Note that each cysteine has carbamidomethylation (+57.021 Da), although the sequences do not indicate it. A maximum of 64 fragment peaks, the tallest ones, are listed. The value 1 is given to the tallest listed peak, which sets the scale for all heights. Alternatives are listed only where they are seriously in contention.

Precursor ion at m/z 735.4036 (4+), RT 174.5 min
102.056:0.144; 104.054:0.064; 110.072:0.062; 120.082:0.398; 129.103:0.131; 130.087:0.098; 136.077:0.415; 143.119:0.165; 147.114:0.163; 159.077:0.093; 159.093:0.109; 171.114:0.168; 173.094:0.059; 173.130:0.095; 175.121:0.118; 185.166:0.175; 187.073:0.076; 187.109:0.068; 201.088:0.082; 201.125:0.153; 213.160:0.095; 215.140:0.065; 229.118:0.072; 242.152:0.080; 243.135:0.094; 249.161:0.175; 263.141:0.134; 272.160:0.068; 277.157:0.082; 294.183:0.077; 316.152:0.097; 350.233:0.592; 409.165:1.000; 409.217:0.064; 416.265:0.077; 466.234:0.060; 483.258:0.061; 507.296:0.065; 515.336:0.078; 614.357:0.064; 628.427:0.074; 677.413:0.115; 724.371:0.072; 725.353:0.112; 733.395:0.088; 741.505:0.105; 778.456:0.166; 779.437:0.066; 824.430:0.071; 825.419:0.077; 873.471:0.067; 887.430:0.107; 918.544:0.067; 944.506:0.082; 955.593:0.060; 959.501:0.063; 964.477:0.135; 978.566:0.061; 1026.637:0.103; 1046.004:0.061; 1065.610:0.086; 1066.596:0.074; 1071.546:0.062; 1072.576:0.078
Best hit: TGLTAGITSAESVVISDTGLSSLTGINVFK (90%)
Molecular formula: C128H216N32O46; Calculated monoisotopic mass: 2937.5546 Da; Mass error: +10.4 ppm; Cleavages seen: 10 of 29; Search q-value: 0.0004; Source protein: Ecm33p (ECM33, A0A1D8PCY4); Precursor neutral mass: 2937.585 Da; Order not shown by the fragments: T1-G2, T4-I7, T8-A10, E11-L20, S22-L23, T24-I26, N27-V28
Explained peaks:
147.114	y1 +K
294.183	y2 +F
507.296	y4 +NV
778.456	y7 +TGI
978.566	y9 +SL
1065.610	y10 +S
159.077	b2 +TG
272.160	b3 +L
614.357	b7
873.471	b10 +TSA
129.103	y1-H2O
130.087	y1-NH3
277.157	y2-NH3
483.258	b6-H2O
1071.546	b12-H2O
242.152	internal-AGI
316.152	internal-ESV
102.056	immonium E
120.082	immonium F

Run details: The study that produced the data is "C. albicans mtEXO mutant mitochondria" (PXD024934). The sample originates from Candida albicans. Experimental condition: material: isolated mitochondria; extract: FASP trypsin digest. Protein cleavage by trypsin. Instrument and fragmentation method: LTQ Orbitrap Elite, HCD.